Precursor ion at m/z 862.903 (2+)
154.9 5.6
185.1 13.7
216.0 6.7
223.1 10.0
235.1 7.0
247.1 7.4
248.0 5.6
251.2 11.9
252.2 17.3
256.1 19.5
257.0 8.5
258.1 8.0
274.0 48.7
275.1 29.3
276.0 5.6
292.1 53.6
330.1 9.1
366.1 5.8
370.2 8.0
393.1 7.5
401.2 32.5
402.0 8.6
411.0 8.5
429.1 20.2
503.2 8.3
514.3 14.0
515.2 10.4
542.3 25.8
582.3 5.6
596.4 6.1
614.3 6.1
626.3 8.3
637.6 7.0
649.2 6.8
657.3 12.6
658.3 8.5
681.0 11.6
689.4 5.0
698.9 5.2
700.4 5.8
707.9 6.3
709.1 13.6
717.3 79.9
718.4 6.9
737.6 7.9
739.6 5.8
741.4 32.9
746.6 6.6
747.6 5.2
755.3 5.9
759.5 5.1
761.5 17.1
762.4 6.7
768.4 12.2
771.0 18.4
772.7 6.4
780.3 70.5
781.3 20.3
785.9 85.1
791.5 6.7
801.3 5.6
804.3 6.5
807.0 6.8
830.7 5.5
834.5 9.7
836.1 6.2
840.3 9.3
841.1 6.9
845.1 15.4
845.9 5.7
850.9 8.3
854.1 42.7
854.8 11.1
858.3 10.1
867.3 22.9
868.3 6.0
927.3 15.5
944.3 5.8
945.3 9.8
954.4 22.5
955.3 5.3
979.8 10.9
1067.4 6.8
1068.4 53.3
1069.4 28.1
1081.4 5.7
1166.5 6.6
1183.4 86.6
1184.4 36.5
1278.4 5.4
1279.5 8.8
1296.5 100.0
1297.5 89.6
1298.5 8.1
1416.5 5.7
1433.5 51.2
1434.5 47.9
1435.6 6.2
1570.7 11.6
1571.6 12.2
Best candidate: GPHHLDNSSPGPGSEAR(+10.01), confident, 99%
Mods: a heavy SILAC label on R17; Formula: C64[13C]6H107N21[15N]4O26; Share of listed intensity explained: 72%; From protein: Ataxin-2-like protein (ATXN2L, Q8WWM7); Location: 383-399; Protein's organism: Homo sapiens; Order not shown by the fragments: P10-G11, P12-E15
What each peak is: b2+ 154.9, y1+ 185.1, y2+ 256.1, b3-H2O+ 274.0, b3+ 292.1, a4+ 401.2, b4-H2O+ 411.0, b4+ 429.1, a5+ 514.3, b5+ 542.3, y6+ 626.3, b6+ 657.3, y14++ 717.3, b16++ 771.0, y8+ 780.3, y8+ M+1 781.3, y15++ 785.9, y16++ 834.5, b8-H2O+ 840.3, parent-H2O++ 854.1, parent-NH3++ 854.8, b8+ 858.3, y9+ 867.3, y9+ M+1 868.3, b9-H2O+ 927.3, b9+ 945.3, y10+ 954.4, y10+ M+1 955.3, y11+ 1068.4, y11+ M+1 1069.4, b11-H2O+ 1081.4, y12-NH3+ 1166.5, y12+ 1183.4, y12+ M+1 1184.4, y13-H2O+ 1278.4, y13-NH3+ 1279.5, y13+ 1296.5, y13+ M+1 1297.5, y14-NH3+ 1416.5, y14+ 1433.5, y14+ M+1 1434.5, y15+ 1570.7, y15+ M+1 1571.6

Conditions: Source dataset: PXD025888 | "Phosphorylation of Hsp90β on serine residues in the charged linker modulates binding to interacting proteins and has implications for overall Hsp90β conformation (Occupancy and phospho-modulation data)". Species: Homo sapiens. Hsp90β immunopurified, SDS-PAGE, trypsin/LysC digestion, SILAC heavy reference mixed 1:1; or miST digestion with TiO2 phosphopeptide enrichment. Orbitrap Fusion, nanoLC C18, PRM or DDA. Spectra were acquired on Orbitrap Fusion. Fragment tolerance: 0.5 m/z.